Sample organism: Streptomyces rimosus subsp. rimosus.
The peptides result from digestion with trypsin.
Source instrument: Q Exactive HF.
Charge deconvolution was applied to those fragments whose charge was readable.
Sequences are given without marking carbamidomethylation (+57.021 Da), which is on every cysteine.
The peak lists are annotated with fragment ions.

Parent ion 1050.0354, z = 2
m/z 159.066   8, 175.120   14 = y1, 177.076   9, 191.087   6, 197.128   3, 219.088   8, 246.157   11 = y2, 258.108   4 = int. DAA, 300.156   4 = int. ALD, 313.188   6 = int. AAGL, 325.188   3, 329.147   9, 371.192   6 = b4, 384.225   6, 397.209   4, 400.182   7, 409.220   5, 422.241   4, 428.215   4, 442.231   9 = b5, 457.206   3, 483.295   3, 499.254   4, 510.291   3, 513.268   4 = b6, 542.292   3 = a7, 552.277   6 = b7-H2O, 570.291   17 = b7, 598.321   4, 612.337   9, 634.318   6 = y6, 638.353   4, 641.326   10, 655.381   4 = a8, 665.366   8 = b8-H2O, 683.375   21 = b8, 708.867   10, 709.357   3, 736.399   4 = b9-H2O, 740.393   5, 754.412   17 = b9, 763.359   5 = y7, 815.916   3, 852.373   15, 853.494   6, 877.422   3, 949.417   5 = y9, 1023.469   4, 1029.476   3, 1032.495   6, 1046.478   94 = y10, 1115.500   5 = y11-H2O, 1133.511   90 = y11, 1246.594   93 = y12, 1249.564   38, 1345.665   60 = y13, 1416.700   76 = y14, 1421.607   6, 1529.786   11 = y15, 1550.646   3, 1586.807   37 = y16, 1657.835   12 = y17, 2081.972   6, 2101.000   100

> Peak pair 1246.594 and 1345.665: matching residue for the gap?
That is a gap of 99.071, so it matches valine (V) (residue mass 99.068).

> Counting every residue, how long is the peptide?
A total of 22 residues.

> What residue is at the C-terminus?
Arginine (R)

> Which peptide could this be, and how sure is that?
1) AALDAAGLAVLSPGEETSAEAR, probability 0.99

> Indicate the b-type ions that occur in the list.
b4, b5, b6, b7, b8 and b9.

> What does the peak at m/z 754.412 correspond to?
m/z 754.412 is labelled b9, which refers to the first 9 residues (AALDAAGLA), charge 1+.

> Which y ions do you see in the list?
y1, y2, y6, y7, y9, y10, y11, y12, y13, y14, y15, y16 and y17.